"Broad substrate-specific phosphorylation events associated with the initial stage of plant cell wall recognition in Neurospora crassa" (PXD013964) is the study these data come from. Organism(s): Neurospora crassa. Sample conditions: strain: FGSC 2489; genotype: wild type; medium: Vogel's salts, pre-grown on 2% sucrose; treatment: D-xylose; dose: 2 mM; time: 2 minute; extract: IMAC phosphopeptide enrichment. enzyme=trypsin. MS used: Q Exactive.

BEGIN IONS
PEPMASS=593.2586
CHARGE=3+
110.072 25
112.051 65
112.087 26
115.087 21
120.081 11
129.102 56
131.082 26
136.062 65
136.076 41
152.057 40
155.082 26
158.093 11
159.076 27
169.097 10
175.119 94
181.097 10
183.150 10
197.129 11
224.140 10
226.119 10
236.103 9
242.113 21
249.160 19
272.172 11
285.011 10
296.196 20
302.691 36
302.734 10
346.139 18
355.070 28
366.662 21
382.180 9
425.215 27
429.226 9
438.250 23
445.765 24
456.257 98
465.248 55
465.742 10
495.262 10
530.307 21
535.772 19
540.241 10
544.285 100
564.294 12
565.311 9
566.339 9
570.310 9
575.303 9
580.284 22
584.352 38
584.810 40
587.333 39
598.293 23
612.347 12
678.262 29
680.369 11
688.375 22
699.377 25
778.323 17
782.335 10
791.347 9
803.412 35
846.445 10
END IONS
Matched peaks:
| m/z | ion |
|---|---|
| 175.12 | y1 +R |
| 530.31 | y5 |
| 587.33 | y6 +G |
| 688.38 | y7 +T |
| 803.41 | y8 +D |
| 158.09 | b3++ +ARS |
| 429.23 | b4 +N |
| 456.26 | y4-NH3 |
| 570.31 | y6-NH3 |
| 778.32 | b7-H3PO4 |
| 112.09 | immonium R-NH3 |
Best hit: ARSNS[+79.9663]S[+79.9663]LVDTGGAINR, 0.55 or ARS[+79.9663]NSS[+79.9663]LVDTGGAINR, 0.25 or ARS[+79.9663]NS[+79.9663]SLVDTGGAINR, 0.15
Protein: Chitin synthase activator (NCU09322, V5IRJ9)
Location: 269-284